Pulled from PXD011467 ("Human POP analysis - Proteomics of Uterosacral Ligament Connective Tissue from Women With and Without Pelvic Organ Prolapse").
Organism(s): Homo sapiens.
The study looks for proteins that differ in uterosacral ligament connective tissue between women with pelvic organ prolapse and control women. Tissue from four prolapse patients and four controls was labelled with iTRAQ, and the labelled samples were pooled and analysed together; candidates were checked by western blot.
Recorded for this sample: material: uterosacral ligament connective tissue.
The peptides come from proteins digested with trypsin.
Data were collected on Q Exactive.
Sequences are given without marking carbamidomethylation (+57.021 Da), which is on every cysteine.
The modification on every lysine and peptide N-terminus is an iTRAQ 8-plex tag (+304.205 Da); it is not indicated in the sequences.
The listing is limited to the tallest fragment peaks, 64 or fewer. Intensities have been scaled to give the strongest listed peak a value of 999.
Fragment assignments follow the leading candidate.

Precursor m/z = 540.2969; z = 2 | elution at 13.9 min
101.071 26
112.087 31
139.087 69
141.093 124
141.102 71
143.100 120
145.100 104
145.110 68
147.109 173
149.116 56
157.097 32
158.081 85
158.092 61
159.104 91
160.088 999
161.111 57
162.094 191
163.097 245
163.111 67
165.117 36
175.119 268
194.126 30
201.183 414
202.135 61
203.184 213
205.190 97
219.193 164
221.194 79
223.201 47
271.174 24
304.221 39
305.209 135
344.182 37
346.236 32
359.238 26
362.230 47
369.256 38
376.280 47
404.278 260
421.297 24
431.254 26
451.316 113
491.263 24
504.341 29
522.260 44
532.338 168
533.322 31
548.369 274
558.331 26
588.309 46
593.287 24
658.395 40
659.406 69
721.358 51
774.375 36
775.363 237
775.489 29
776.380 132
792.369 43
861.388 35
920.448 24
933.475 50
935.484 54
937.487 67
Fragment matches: immonium Q at 101.071, immonium R-17 at 112.087, y1-17 at 158.092, y1 at 175.119, y2-17 at 271.174, intact tag at 305.209, y3 at 359.238, b1 at 362.230, b2 at 522.260, y5 at 558.331, b3 at 593.287, b4 at 721.358, b5-18 at 774.375, b5-17 at 775.363
Peptide call: GCAQALR
How sure: highly likely, 90%
Not ruled out: none
PTMs: only the fixed ones
Molecular formula: C37[13C]7H78N15[15N]O13S
Theoretical neutral mass: 1078.5860 Da
Precursor error: -6.3 ppm
Explained intensity: 16%
Backbone bonds with an ion: 5 of 6
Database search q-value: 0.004
Organism: Homo sapiens
Neutral mass: 1078.579 Da